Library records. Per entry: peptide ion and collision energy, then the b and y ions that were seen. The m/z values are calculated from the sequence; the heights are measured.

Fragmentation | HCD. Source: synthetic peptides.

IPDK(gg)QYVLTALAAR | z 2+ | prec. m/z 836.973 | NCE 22
175.1190 [3%] (y1)
211.1441 [2%] (b2)
317.1932 [6%] (y3)
326.1711 [2%] (b3)
430.2773 [3%] (y4)
501.3144 [4%] (y5)
568.3090 [9%] (b4)
602.3621 [7%] (y6)
674.3908 [8%] (y11^2)
696.3675 [10%] (b5)
715.4461 [11%] (y7)
731.9042 [14%] (y12^2)
780.4307 [100%] (y13^2)
814.5145 [9%] (y8)
859.4308 [6%] (b6)
958.4993 [11%] (b7)
977.5778 [10%] (y9)
1071.5834 [7%] (b8)
1105.6365 [13%] (y10)
1243.6681 [2%] (b10)
1347.7743 [2%] (y11)
1356.7522 [2%] (b11)
1462.8013 [5%] (y12)

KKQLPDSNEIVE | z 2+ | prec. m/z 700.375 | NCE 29
148.0604 [29%] (y1)
247.1288 [70%] (y2)
257.1972 [6%] (b2)
385.2558 [7%] (b3)
456.2509 [7%] (b8^2)
498.3398 [37%] (b4)
520.7722 [100%] (b9^2)
577.3142 [90%] (b10^2)
626.8484 [45%] (b11^2)
710.4196 [6%] (b6)
902.4102 [10%] (y8)
911.4945 [4%] (b8)
1040.5371 [38%] (b9)
1153.6212 [44%] (b10)

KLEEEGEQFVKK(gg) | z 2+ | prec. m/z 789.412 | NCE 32
242.1863 [12%] (b2)
261.1557 [5%] (y1)
371.2289 [22%] (b3)
389.2507 [100%] (y2)
488.3191 [30%] (y3)
500.2715 [8%] (b4)
629.3141 [10%] (b5)
635.3875 [24%] (y4)
668.8226 [4%] (y10^2)
686.3356 [6%] (b6)
725.3646 [4%] (y11^2)
763.4461 [12%] (y5)
815.3781 [10%] (b7)
892.4887 [7%] (y6)
943.4367 [21%] (b8)
949.5101 [36%] (y7)
1078.5527 [26%] (y8)
1090.5051 [35%] (b9)
1189.5735 [49%] (b10)
1207.5953 [36%] (y9)
1336.6379 [46%] (y10)
1449.7220 [27%] (y11)

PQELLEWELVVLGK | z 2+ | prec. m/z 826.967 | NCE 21
204.1343 [67%] (y2)
226.1186 [67%] (b2)
317.2183 [67%] (y3)
355.1612 [67%] (b3)
416.2867 [67%] (y4)
468.2453 [67%] (b4)
581.3293 [67%] (b5)
710.3719 [33%] (b6)
943.5612 [67%] (y8)
1072.6038 [100%] (y9)
1185.6877 [67%] (y10)
1427.8145 [67%] (y12)

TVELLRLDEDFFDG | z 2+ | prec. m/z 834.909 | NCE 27
191.0663 [31%] (y2)
201.1234 [53%] (b2)
330.1660 [29%] (b3)
338.1347 [35%] (y3)
443.2500 [15%] (b4)
485.2031 [5%] (y4)
535.2980 [2%] (b9^2)
556.3341 [6%] (b5)
592.8115 [24%] (b10^2)
666.3457 [6%] (b11^2)
712.4352 [11%] (b6)
825.5193 [13%] (b7)
940.5462 [19%] (b8)
1069.5887 [21%] (b9)
1113.4847 [11%] (y9)
1184.6157 [92%] (b10)
1226.5688 [8%] (y10)
1331.6842 [100%] (b11)
1468.6954 [19%] (y12)
1478.7526 [15%] (b12)

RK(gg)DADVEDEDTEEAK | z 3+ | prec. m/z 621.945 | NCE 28
147.1128 [4%] (y1)
218.1499 [12%] (y2)
293.1588 [1%] (b4^2)
347.1925 [7%] (y3)
350.6723 [15%] (b5^2)
399.2463 [2%] (b2)
400.2065 [27%] (b6^2)
411.1798 [2%] (y7^2)
464.7278 [21%] (b7^2)
468.6933 [4%] (y8^2)
476.2351 [9%] (y4)
514.2732 [5%] (b3)
522.2413 [16%] (b8^2)
533.2145 [4%] (y9^2)
577.2828 [20%] (y5)
582.7488 [3%] (y10^2)
585.3104 [8%] (b4)
586.7626 [7%] (b9^2)
644.2760 [4%] (b10^2)
692.3098 [45%] (y6)
694.7999 [3%] (b11^2)
700.3373 [79%] (b5)
759.3212 [2%] (b12^2)
799.4057 [50%] (b6)
821.3523 [34%] (y7)
823.8425 [2%] (b13^2)
859.3610 [1%] (b14^2)
928.4483 [19%] (b7)
936.3793 [100%] (y8)
1043.4752 [5%] (b8)
1065.4219 [57%] (y9)
1164.4902 [4%] (y10)
1279.5172 [1%] (y11)

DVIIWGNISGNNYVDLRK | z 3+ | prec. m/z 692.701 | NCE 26
147.1128 [2%] (y1)
215.1026 [29%] (b2)
303.2139 [2%] (y2)
328.1867 [41%] (b3)
416.2980 [6%] (y3)
441.2708 [12%] (b4)
531.3250 [3%] (y4)
539.7856 [1%] (y9^2)
583.3016 [5%] (y10^2)
627.3501 [4%] (b5)
630.3933 [2%] (y5)
639.8437 [3%] (y11^2)
684.3715 [2%] (b6)
696.8651 [8%] (y12^2)
725.3759 [51%] (y13^2)
793.4567 [1%] (y6)
818.4155 [100%] (y14^2)
874.9576 [54%] (y15^2)
907.4996 [1%] (y7)
931.4996 [20%] (y16^2)
1078.5640 [4%] (y9)
1165.5961 [10%] (y10)
1278.6801 [2%] (y11)

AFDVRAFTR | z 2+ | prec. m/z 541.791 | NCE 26
175.1190 [6%] (y1)
219.1128 [2%] (b2)
334.1397 [3%] (b3)
375.2245 [100%] (y6^2)
432.7379 [6%] (y7^2)
494.2722 [2%] (y4)
908.4625 [5%] (b8)

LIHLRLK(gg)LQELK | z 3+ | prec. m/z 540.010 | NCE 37
147.1128 [57%] (y1)
227.1754 [14%] (b2)
260.1969 [40%] (y2)
364.2343 [13%] (b3)
389.2395 [5%] (y3)
494.8244 [4%] (b7^2)
517.2980 [5%] (y4)
571.3562 [6%] (y8^2)
627.8983 [39%] (y9^2)
630.3821 [6%] (y5)
633.4195 [4%] (b5)
679.9170 [5%] (b10^2)
696.4277 [100%] (y10^2)
752.9697 [18%] (y11^2)

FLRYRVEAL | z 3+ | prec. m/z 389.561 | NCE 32
132.1019 [15%] (y1)
203.1390 [1%] (y2)
261.1598 [2%] (b2)
368.7163 [23%] (b5^2)
417.2609 [2%] (b3)
418.2505 [8%] (b6^2)
453.7614 [3%] (y7^2)
482.7718 [100%] (b7^2)
510.3035 [4%] (y8^2)
518.2903 [7%] (b8^2)
964.5363 [2%] (b7)